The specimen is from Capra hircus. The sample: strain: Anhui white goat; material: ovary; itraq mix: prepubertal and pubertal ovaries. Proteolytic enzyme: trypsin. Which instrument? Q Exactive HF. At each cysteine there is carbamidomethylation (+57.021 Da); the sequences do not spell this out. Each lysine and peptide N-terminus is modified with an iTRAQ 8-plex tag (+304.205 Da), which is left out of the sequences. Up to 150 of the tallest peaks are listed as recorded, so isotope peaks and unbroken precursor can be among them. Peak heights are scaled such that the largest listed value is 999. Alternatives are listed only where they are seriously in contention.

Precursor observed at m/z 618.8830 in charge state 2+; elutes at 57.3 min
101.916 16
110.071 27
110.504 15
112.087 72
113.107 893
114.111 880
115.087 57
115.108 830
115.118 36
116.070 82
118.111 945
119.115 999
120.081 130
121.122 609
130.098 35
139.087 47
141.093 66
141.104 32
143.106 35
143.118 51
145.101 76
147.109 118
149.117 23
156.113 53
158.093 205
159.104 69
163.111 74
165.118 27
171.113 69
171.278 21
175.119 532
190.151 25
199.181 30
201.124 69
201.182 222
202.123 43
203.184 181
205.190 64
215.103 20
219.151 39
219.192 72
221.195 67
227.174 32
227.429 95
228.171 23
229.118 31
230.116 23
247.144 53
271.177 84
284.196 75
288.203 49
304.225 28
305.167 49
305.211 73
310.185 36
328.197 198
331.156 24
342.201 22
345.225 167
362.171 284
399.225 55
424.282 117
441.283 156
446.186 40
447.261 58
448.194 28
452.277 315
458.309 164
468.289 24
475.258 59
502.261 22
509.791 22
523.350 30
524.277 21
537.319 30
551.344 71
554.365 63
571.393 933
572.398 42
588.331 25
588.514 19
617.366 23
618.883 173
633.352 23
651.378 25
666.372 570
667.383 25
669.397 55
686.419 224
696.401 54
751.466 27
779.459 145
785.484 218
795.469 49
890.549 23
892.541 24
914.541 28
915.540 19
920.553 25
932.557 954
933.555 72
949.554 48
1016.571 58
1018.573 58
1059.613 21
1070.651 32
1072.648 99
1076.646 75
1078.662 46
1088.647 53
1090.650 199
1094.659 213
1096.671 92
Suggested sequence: FVDILGLR - very high, 99%
Elemental formula: C51[13C]7H97N14[15N]O14 | Calculated monoisotopic mass: 1235.7545 Da | Precursor error: -2.4 ppm | Intensity explained: 68% | Measured neutral mass: 1235.751 Da
Peaks accounted for:
119.115	reporter ion
118.111	reporter ion
571.393	y5
113.107	reporter ion
114.111	reporter ion
115.108	reporter ion
121.122	reporter ion
666.372	b3
175.119	y1
452.277	b1
686.419	y6
785.484	y7
158.093	y1-NH3
328.197	y3-NH3
618.883	p^2
345.225	y3
458.309	y4
441.283	y4-NH3
779.459	b4
424.282	a1
271.177	y2-NH3
284.196	ILG internal
305.211	tag ion
112.087	Imm-R-NH3
551.344	b2
201.124	DI-CO internal
171.113	LG internal
554.365	y5-NH3
669.397	y6-NH3
399.225	DILG internal
143.118	LG-CO internal
288.203	y2
949.554	b6
572.398	y5 isotope
115.118	reporter ion
227.174	IL internal
229.118	DI internal
523.350	a2
199.181	IL-CO internal
751.466	a4
892.541	b5
342.201	DIL internal
215.103	VD internal